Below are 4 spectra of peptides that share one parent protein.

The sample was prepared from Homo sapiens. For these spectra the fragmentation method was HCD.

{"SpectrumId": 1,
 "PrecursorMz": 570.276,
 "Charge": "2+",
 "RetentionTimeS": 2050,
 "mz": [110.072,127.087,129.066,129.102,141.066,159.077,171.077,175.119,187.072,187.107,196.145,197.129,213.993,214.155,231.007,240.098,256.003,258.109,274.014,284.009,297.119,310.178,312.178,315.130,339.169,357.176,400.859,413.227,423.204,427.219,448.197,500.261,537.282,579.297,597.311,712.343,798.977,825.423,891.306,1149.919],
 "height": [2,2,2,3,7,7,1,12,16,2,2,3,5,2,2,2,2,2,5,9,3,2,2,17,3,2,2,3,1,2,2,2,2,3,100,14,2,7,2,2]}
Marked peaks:
ion	m/z
y1 +R	175.12
y2 +H	312.18
y3 +T	413.23
y4 +S	500.26
y5 +P	597.31
y6 +D	712.34
y7 +I	825.42
b2 +GE	187.07
b3 +Q	315.13
y5-H2O	579.30
b3-H2O	297.12
a2	159.08
internal-EQ-H2O	240.10
internal-EQ	258.11
internal-QID	357.18
imm(H)	110.07
Best match: GEQIDPSTHR
Probability: 99%

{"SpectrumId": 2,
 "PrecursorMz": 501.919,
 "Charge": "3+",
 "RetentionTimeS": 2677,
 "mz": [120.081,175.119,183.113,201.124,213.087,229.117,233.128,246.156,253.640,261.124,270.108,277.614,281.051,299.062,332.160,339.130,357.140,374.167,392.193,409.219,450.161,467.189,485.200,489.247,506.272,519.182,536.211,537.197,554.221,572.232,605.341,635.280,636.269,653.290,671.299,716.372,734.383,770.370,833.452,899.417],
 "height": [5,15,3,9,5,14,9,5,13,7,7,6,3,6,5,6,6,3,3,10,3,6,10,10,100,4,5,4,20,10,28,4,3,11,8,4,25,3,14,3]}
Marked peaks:
ion	m/z
y1 +R	175.12
y2 +A	246.16
y3 +Y	409.22
y4 +P	506.27
y4²⁺	253.64
y5 +V	605.34
y6 +E	734.38
y7 +V	833.45
b2 +PD	213.09
b3 +G	270.11
b4 +S	357.14
b5 +Q	485.20
b6 +S	572.23
b7 +V	671.30
b8 +V	770.37
b9 +E	899.42
y3-NH3	392.19
y4-NH3	489.25
y6-H2O	716.37
b4-H2O	339.13
b5-H2O	467.19
b6-H2O	554.22
b7-H2O	653.29
internal-VE-CO	201.12
internal-VE	229.12
internal-PY-CO	233.13
internal-PY	261.12
internal-PYA	332.16
Best match: PDGSQSVVEVPYAR
Probability: 99%

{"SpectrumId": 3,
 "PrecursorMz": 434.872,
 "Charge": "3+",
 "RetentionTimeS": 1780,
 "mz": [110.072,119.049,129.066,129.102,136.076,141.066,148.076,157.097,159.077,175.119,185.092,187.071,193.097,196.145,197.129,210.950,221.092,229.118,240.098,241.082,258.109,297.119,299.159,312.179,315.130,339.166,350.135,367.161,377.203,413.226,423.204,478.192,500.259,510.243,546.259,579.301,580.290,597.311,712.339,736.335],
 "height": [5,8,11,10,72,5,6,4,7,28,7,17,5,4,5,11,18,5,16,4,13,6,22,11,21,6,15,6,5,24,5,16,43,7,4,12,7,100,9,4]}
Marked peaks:
ion	m/z
y1 +R	175.12
y2 +H	312.18
y3 +T	413.23
y4 +S	500.26
y5 +P	597.31
y5²⁺	299.16
y6 +D	712.34
b2 +YG	221.09
b3 +E	350.14
b4 +Q	478.19
y5-H2O	579.30
y5-NH3	580.29
a2	193.10
internal-PS-CO	157.10
internal-GE-CO	159.08
internal-PS	185.09
internal-GE	187.07
internal-ID	229.12
internal-EQ-H2O	240.10
internal-EQ	258.11
internal-GEQ-H2O	297.12
internal-GEQ	315.13
imm(H)	110.07
imm(Y)	136.08
Best match: YGEQIDPSTHR
Probability: 99%

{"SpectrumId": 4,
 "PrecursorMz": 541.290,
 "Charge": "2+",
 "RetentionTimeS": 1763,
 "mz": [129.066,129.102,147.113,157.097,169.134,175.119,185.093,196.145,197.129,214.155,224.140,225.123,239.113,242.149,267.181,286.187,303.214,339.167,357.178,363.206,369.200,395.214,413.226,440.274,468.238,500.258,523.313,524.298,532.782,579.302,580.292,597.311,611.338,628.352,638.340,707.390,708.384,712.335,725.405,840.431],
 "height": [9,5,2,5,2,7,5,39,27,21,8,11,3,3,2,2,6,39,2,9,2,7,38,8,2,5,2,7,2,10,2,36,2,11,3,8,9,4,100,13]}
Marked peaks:
ion	m/z
y1 +K	147.11
y2 +R	303.21
y3 +H	440.27
y5 +ST	628.35
y6 +P	725.41
y6²⁺	363.21
y7 +D	840.43
b2 +QI	242.15
b3 +D	357.18
b8²⁺	468.24
y1-H2O	129.10
y2-NH3	286.19
y4-H2O	523.31
y4-NH3	524.30
y6-H2O	707.39
y6-NH3	708.38
b2-H2O	224.14
b2-NH3	225.12
b3-H2O	339.17
a2	214.16
p-NH3²⁺	532.78
internal-PS-CO	157.10
internal-PS	185.09
internal-TH	239.11
internal-THR	395.21
internal-PSTHR	579.30
Best match: QIDPSTHRK
Probability: 99%

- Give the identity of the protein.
  Protein canopy homolog 2 (CNPY2, Q9Y2B0).

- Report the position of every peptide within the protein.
  PDGSQSVVEVPYAR (60-73), YGEQIDPSTHR (92-102), GEQIDPSTHR (93-102), QIDPSTHRK (95-103).

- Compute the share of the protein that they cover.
  Coverage = 26/182 residues = 14%.